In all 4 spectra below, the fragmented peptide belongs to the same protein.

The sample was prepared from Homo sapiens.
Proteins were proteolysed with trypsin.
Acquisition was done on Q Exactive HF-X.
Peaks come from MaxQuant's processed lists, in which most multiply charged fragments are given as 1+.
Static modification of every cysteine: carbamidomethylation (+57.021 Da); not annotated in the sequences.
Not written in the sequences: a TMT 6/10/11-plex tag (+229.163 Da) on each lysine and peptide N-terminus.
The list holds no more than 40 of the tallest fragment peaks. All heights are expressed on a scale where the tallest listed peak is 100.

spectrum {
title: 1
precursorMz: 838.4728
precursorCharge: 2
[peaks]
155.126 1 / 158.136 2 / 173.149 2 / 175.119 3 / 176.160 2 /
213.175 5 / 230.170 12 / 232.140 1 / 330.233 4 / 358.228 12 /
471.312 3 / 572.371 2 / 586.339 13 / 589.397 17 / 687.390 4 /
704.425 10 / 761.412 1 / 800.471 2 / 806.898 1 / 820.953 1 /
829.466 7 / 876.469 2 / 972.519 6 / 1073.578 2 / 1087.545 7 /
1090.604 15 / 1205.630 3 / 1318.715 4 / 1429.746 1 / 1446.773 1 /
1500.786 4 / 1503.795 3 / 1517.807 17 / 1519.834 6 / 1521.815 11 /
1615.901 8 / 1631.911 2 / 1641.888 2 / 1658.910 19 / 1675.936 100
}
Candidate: QLDTLGN(deam)DKGR (very high)
Ions assigned:
1675.936  p+
589.397  y3+
1090.604  y8+
586.339  b3+
230.170  cleaved tag
358.228  b1+
704.425  y4+
829.466  p-H2O++
1087.545  b8+
972.519  b7+
687.390  b4+
1318.715  y10+
330.233  a1+
1205.630  y9+
471.312  b2+
175.119  y1+
572.371  y3-NH3+
876.469  y6+
1073.578  y8-NH3+
800.471  b5+
232.140  y2+

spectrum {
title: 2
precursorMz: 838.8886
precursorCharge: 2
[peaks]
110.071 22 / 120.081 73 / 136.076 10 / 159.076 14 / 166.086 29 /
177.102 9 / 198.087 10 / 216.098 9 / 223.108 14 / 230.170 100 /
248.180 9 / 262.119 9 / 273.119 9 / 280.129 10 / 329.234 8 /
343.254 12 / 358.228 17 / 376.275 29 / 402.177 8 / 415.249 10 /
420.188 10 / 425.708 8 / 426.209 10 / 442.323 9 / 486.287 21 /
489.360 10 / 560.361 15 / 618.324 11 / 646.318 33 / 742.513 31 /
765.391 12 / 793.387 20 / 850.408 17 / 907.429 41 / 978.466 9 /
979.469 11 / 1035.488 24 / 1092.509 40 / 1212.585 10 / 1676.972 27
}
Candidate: QGACFGGAGGFGTGGF (very high)
Ions assigned:
230.170  cleaved tag
120.081  F immonium
907.429  b7+
1092.509  b10+
646.318  b4+
166.086  y1+
1035.488  b9+
486.287  b3+
793.387  b5+
850.408  b6+
358.228  b1+
159.076  GT internal
223.108  y2+
765.391  a5+
618.324  a4+
198.087  GTG-H2O internal
420.188  y5-H2O+
280.129  y3+
415.249  b2+
216.098  GTG internal
273.119  GTGG internal
262.119  y3-H2O+
978.466  b8+

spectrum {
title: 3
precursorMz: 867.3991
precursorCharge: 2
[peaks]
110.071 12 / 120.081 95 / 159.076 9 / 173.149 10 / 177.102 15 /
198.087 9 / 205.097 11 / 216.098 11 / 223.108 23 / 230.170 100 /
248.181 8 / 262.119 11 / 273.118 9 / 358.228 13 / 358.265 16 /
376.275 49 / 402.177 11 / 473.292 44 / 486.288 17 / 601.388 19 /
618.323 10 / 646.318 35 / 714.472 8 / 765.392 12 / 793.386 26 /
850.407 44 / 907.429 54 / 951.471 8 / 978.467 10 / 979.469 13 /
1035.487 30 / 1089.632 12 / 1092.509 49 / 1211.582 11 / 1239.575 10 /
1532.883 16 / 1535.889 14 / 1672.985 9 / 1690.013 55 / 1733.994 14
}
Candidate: QGACFGGAGGFGTGGFG (very high)
Ions assigned:
230.170  cleaved tag
120.081  F immonium
907.429  b7+
1092.509  b10+
850.407  b6+
646.318  b4+
1035.487  b9+
793.386  b5+
223.108  y2+
486.288  b3+
358.228  b1+
765.392  a5+
205.097  y2-H2O+
262.119  y3-H2O+
216.098  GTG internal
1211.582  a11+
1239.575  b11+
618.323  a4+
978.467  b8+
198.087  GTG-H2O internal
159.076  GT internal
273.118  GTGG internal

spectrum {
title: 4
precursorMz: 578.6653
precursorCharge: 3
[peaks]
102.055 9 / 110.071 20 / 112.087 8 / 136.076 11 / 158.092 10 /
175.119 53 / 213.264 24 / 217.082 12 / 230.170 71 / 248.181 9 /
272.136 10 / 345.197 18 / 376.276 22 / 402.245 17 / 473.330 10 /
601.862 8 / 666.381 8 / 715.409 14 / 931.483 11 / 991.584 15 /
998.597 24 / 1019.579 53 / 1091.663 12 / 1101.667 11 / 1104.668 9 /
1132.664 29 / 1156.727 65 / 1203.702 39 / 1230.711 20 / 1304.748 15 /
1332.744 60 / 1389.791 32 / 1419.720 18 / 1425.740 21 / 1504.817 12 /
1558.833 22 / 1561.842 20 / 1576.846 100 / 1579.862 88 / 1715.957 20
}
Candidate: N(deam)TKSEIAELNR (very high)
Ions assigned:
230.170  cleaved tag
1332.744  b8+
1019.579  b5+
175.119  y1+
1203.702  b7+
1389.791  y10+
1132.664  b6+
345.197  b1+
402.245  y3+
991.584  a5+
1304.748  a8+
715.409  y6+
931.483  y8+
158.092  y1-NH3+
272.136  y2-NH3+
1104.668  a6+
102.055  E immonium
112.087  R-NH3 immonium

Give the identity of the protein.
Keratin, type II cytoskeletal 4 (KRT4, P19013).

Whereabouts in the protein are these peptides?
QGACFGGAGGFGTGGF (70-85), QGACFGGAGGFGTGGFG (70-86), QLDTLGNDKGR (198-208), NTKSEIAELNR (350-360).

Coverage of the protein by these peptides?
39 of the 520 residues, or 8%.